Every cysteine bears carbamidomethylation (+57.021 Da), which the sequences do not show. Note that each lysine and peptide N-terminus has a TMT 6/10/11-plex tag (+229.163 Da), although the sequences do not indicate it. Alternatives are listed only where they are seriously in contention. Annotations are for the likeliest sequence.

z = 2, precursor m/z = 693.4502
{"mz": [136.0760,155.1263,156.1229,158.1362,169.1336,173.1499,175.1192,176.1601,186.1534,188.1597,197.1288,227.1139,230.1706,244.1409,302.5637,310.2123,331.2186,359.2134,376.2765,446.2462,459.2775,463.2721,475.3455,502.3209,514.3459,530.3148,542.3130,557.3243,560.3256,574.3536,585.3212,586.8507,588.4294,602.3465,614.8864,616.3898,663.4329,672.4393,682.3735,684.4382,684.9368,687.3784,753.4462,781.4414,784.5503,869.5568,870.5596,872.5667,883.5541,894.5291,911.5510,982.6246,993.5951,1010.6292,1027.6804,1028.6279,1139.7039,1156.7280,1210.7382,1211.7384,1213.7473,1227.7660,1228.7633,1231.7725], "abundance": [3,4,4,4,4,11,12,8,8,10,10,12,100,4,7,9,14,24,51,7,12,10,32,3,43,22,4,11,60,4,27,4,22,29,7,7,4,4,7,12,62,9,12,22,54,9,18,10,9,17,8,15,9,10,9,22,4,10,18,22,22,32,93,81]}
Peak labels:
mz,ion
376.2765,y1
475.3455,y2
588.4294,y3
784.5503,y5
1027.6804,y7
514.3459,y7++
359.2134,b1
446.2462,b2
602.3465,b3
911.5510,b6
1010.6292,b7
585.3212,b3-NH3
682.3735,b4-NH3
781.4414,b5-NH3
894.5291,b6-NH3
993.5951,b7-NH3
331.2186,a1
574.3536,a3
883.5541,a6
982.6246,a7
684.4382,p-H2O++
684.9368,p-NH3++
310.2123,int(PVI)
230.1706,intact tag
Leading candidate: ESRPVIVK
ID confidence: 99%
Modified residues: only the fixed ones; Calculated mass: 1384.8808 Da; Matched intensity: 49%; Bond coverage: 6 of 7; Protein's organism: Mus musculus; Observed mass: 1384.886 Da; Residues the ladder does not order: P4-V5

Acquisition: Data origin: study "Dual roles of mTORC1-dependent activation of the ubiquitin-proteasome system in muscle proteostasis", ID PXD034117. Organism of origin: Mus musculus. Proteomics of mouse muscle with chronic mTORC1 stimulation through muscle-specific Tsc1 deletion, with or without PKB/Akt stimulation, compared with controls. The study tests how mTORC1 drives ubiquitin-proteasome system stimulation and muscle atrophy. Proteins were proteolysed with trypsin. The instrument was Q Exactive HF.